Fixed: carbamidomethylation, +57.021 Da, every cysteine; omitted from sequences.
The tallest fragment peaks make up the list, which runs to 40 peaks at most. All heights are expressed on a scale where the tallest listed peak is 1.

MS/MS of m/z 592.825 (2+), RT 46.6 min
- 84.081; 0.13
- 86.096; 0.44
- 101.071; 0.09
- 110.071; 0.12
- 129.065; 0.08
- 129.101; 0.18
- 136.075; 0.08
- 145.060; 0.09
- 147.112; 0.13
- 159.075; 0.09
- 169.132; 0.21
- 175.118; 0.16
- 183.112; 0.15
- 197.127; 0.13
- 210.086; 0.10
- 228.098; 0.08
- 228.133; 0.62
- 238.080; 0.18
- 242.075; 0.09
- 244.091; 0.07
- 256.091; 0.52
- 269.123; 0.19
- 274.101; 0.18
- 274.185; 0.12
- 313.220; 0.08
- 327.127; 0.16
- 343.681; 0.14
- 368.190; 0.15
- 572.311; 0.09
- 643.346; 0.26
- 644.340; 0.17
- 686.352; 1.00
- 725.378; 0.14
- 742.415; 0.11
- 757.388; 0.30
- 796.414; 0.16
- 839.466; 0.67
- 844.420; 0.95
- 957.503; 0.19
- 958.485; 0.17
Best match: AGVISAPQSQAR (0.99)
Modified residues: none; Molecular formula: C49H85N17O17; Monoisotopic mass: 1183.6309 Da; Cleavages seen: 6 of 11; From protein: Synaptojanin-1 (Synj1, Q8CHC4); Protein's organism: Mus musculus; Precursor neutral mass: 1183.635 Da
Peaks accounted for: {"175.118": "y1", "686.352": "y6", "343.681": "y6²⁺", "757.388": "y7", "844.420": "y8", "957.503": "y9", "129.065": "b2", "228.133": "b3", "101.071": "a2", "159.075": "internal-SA", "86.096": "imm(L/I)"}

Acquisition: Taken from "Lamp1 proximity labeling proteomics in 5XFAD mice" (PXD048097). The sample is from Mus musculus. The peptides result from digestion with trypsin. Instrument: Q Exactive; fragmentation: HCD.